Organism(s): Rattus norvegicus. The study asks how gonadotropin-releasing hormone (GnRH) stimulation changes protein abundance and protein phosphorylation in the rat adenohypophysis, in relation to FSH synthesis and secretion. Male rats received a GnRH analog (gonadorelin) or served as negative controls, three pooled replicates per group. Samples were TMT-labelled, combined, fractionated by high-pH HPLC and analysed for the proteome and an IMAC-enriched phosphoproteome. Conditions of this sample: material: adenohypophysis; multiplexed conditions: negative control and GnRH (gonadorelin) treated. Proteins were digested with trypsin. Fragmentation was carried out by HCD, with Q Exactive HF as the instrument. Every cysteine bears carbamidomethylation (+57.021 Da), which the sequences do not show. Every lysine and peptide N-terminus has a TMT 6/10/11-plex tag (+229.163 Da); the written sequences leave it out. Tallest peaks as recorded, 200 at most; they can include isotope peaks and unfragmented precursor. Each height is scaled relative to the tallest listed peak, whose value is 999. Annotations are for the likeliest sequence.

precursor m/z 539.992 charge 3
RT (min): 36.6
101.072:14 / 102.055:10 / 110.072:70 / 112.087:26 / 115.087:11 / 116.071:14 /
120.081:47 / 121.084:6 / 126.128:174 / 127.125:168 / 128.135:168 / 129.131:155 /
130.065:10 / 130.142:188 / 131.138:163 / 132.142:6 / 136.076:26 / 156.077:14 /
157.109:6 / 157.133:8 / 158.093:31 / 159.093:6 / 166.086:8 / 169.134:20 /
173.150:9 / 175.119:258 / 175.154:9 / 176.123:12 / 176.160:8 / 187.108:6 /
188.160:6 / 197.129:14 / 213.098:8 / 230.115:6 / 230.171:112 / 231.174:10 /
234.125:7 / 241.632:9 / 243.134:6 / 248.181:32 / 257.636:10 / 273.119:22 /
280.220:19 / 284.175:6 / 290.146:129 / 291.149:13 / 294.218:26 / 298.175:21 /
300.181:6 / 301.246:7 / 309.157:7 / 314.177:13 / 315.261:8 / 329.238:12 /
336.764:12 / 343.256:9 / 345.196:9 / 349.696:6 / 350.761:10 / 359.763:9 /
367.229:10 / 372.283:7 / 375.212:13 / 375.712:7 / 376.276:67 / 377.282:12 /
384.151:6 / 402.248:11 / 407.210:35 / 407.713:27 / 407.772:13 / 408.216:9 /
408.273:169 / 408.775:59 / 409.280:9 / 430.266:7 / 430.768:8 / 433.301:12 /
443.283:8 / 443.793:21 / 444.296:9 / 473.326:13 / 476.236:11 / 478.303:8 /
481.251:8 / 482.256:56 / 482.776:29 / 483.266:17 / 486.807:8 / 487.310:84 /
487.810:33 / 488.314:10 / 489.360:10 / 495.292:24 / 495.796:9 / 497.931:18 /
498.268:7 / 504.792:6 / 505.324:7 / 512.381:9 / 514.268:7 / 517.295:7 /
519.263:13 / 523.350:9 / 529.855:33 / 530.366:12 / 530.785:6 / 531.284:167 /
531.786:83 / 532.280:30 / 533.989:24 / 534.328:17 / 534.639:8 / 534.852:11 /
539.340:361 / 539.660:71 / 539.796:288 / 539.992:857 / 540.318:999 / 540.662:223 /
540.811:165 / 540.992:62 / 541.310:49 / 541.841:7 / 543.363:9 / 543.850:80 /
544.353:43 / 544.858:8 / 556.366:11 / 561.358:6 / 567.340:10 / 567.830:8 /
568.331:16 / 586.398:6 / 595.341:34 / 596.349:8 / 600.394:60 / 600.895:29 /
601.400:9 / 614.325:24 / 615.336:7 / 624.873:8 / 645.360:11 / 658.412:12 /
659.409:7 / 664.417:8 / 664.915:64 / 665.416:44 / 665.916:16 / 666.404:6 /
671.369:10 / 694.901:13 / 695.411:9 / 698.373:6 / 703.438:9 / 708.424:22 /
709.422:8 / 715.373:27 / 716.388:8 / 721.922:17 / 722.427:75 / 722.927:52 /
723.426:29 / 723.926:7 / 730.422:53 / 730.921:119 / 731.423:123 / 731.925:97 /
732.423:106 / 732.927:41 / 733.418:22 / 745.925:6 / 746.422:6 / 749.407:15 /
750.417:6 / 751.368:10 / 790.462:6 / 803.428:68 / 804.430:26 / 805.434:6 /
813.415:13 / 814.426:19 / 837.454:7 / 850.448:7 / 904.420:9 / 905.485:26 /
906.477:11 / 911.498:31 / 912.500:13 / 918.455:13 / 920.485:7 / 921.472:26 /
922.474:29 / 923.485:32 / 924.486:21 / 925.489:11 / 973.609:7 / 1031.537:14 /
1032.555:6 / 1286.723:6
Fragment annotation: immonium E 102.06, immonium R-NH3 112.09, reporter ion 126.13, reporter ion 127.13, reporter ion 128.14, reporter ion 129.13, reporter ion 130.14, reporter ion 131.14, reporter ion+i 132.14, y1-H2O 157.11, y1-NH3 158.09, y1 175.12, y1+i 176.12, intact tag 230.17, intact tag+i 231.17, internal LE 243.13, y4-H2O^2 257.64, y2-NH3 273.12, y2 290.15, y2+i 291.15, b1^2 294.22, y5-H2O^2 314.18, b2^2 350.76, b3^2 408.27, b3^2+i 408.78, b3^2+2i 409.28, b4^2 443.79, b4^2+i 444.30, b5-H2O^2 478.30, b5^2 487.31, b5^2+i 487.81, b5^2+2i 488.31, y4-H2O 514.27, y4 532.28, parent-H2O^3 533.99, parent-H2O^3+i 534.33, b6-H2O^2 534.85, parent^3 539.99, b6^2 543.85, b6^2+i 544.35, b6^2+2i 544.86, b7^2 600.39, b7^2+i 600.90, b7^2+2i 601.40, y5 645.36, b8^2 664.92, b8^2+i 665.42, b8^2+2i 665.92, b9^2 722.43, b9^2+i 722.93, b9^2+2i 723.43, b9^2+3i 723.93, y7 803.43, y7+i 804.43, y7+2i 805.43, y8 918.46, b5 973.61, y9 1031.54
Proposed sequence: KLDASILEDR
ID confidence: secure, 99%
Explained intensity: 44% | Source protein: Double PHD fingers 2 (Dpf2, A0ABK0LDI8) | Residues whose order the peaks leave open: none